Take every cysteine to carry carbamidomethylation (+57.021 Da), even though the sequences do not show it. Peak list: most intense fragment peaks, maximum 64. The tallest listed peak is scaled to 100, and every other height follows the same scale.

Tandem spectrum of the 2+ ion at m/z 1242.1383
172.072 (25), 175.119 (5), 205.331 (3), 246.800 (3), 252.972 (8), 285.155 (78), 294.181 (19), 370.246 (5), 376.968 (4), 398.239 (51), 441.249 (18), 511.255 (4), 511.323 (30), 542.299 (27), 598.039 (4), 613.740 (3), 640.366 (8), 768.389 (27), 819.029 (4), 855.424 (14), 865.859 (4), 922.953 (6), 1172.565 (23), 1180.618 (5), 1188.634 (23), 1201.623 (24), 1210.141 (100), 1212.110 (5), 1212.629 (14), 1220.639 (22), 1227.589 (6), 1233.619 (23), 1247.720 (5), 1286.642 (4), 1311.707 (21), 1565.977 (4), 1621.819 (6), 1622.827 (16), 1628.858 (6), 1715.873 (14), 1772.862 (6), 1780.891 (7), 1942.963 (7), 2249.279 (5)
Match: [Carbamyl]-QLIIEASPM[Oxidation]RLPGYSPETFFK
Est. probability: 0.90
Alternative assignments: none found
Chemical formula: C114H175N27O33S; Calculated mass: 2482.2566 Da; Mass error: +2.2 ppm; Matched intensity: 72%; Cleavages seen: 12 of 20; Neutral mass: 2482.262 Da; Residues whose order the peaks leave open: S7-L11, P12-Y14, P16-E17, F20-K21
Assignments: 172.07: b1, 285.16: b2, 294.18: y2, 370.25: a3, 398.24: b3, 441.25: y3, 511.32: b4, 542.30: y4, 640.37: b5, 768.39: y6, 855.42: y7, 1172.57: y10, 1180.62: b10-H2O, 1210.14: precursor-CH4SO++, 1233.62: precursor-NH3++, 1311.71: b11, 1628.86: b14, 1715.87: b15, 1772.86: y15

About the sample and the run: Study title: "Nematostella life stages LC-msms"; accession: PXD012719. The sample is from Nematostella vectensis. The proteins had been digested by trypsin. Fragmentation: HCD; instrument: Q Exactive.